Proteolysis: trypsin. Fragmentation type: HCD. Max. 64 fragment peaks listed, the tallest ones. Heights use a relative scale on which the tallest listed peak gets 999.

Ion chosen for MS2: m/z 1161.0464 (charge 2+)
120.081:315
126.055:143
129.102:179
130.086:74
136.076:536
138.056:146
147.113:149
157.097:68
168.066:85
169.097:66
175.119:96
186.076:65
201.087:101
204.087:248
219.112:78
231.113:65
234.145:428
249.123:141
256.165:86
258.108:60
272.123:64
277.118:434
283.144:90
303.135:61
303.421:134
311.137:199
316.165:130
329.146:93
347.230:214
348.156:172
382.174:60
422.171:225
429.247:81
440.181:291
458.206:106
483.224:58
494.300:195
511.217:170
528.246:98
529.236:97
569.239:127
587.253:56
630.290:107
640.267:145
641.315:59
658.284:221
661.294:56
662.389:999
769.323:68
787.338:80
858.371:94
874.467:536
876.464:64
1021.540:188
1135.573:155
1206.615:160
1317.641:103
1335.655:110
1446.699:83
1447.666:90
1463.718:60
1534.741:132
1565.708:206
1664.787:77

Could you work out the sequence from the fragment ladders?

The precursor ion at m/z 1161.0464 carries charge 2+, so its neutral mass is 2320.078 Da.

Series: y; read from: C-terminus; start: water plus a proton (19.018):
y1 147.113: +128.095 = K
y2 234.145: +87.032 = S
y3 347.230: +113.085 = L/I
y4 494.300: +147.070 = F
y6 662.389: +168.089 = a gap consistent with A + P
y8 874.467: +212.078 = a gap consistent with D + P
y9 1021.540: +147.073 = F
y10 1135.573: +114.033 = N
y11 1206.615: +71.042 = A
y12 1335.655: +129.040 = E
y13 1463.718: +128.063 = Q
y14 1534.741: +71.023 = A
Interval from the last y ion to the full peptide (MH+): 786.34 = an unread stretch

b series, reading in from the N-terminus, initial value a proton (1.007):
b2 277.118: +276.111 = a gap consistent with E + F
b3 440.181: +163.063 = Y
b4 587.253: +147.072 = F
b5 658.284: +71.031 = A
b6 787.338: +129.054 = E
b7 858.371: +71.033 = A

The steps fix [276.111 Da]YFAEAQEANF[212.078 Da][168.089 Da]FLSK, where a mass stands for residues that they leave open. I and L are not distinguished.

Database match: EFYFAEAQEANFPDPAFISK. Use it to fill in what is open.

The gap of 276.111 is EF, calculated 276.111.
The gap of 212.078 is PD, calculated 212.080.
The gap of 168.089 is PA, calculated 168.090.
Its calculated mass is 2320.069 Da, and the precursor gives 2320.078.

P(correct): 0.99
Matched peaks: 147.113: y1+, 234.145: y2+, 347.230: y3+, 494.300: y4+, 662.389: y6+, 874.467: y8+, 1021.540: y9+, 1135.573: y10+, 1206.615: y11+, 1335.655: y12+, 1463.718: y13+, 1534.741: y14+, 277.118: b2+, 440.181: b3+, 587.253: b4+, 658.284: b5+, 787.338: b6+, 858.371: b7+, 129.102: y1-H2O+, 130.086: y1-NH3+, 1317.641: y12-H2O+, 1446.699: y13-NH3+, 422.171: b3-H2O+, 569.239: b4-H2O+, 640.267: b5-H2O+, 769.323: b6-H2O+, 249.123: a2+, 630.290: a5+, 169.097: internal PA, 201.087: internal AE, 219.112: internal FA, 258.108: internal QE, 272.123: internal AEA, 283.144: internal FY-CO, 311.137: internal FY, 316.165: internal PAF, 329.146: internal EAQ, 348.156: internal FAE, 382.174: internal YFA, 429.247: internal PAFI, 458.206: internal FYF, 511.217: internal YFAE, 528.246: internal PDPAF, 120.081: imm. F, 136.076: imm. Y